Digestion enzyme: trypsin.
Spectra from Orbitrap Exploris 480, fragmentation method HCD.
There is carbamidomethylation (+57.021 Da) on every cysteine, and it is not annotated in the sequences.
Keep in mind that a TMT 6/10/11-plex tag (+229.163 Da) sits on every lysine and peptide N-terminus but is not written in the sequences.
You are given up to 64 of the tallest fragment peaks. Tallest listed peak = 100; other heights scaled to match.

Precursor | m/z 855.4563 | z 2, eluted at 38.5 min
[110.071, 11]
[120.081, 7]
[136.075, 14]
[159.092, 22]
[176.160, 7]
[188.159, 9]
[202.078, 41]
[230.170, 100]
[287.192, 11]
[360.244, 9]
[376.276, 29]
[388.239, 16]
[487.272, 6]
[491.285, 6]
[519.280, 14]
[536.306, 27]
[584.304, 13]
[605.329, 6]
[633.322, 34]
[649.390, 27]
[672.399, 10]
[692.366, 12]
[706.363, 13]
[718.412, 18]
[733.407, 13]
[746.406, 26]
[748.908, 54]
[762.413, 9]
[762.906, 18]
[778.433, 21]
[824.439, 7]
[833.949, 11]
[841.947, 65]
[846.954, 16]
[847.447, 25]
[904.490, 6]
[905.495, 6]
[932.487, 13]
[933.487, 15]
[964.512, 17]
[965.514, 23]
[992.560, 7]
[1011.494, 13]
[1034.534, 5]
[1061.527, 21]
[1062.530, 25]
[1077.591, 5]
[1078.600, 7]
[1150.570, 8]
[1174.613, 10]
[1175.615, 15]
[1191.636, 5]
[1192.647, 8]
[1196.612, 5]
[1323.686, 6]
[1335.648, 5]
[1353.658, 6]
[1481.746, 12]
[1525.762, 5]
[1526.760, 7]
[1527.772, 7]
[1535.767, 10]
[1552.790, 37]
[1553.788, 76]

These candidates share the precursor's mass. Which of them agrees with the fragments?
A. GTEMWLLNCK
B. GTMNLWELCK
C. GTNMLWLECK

Option B. Ion matches (b and y): 5 for A, 15 for B and 11 for C.

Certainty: confident, 99%
Fragment annotation: 159.09 (W immonium); 230.17 (cleaved tag); 287.19 (b1); 360.24 (a2); 376.28 (y1); 388.24 (b2); 491.29 (a3); 519.28 (b3); 536.31 (y2); 605.33 (a4); 633.32 (b4); 649.39 (y3); 718.41 (a5); 746.41 (b5); 778.43 (y4); 846.95 (precursor-NH3^2); 904.49 (a6); 905.50 (a6 iso1); 932.49 (b6); 933.49 (b6 iso1); 964.51 (y5); 1061.53 (b7); 1062.53 (b7 iso1); 1077.59 (y6); 1078.60 (y6 iso1); 1174.61 (b8); 1175.62 (b8 iso1); 1191.64 (y7)